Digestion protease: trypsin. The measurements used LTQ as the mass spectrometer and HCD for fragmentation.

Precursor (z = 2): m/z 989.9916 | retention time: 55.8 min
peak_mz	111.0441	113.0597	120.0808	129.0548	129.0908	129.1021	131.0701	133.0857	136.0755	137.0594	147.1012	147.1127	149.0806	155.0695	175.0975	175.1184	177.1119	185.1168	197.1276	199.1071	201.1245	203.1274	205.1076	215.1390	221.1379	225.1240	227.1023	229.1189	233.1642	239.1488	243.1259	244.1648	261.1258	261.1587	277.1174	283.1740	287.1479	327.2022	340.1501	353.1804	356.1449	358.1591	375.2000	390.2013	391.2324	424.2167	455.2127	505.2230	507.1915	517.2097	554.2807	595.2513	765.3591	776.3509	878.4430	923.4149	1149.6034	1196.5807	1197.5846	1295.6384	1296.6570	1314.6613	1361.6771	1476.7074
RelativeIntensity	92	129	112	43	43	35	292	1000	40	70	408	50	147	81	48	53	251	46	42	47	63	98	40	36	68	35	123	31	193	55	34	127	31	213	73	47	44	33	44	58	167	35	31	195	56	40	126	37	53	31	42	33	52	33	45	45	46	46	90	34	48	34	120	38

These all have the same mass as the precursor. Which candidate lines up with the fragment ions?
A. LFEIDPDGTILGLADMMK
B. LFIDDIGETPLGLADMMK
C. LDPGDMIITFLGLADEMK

A, peptide LFEIDPDGTILGLADMMK. Matched b and y ions by option: 9 for A, 5 for B and 2 for C.

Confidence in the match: 90%
Explained peaks: 147.1127 y1 | 595.2513 y5 | 765.3591 y7 | 878.4430 y8 | 1149.6034 y11 | 1361.6771 y13 | 1476.7074 y14 | 261.1587 b2 | 390.2013 b3 | 129.1021 y1-18 | 261.1258 y2-17 | 507.1915 y4-17 | 233.1642 a2 | 120.0808 immonium F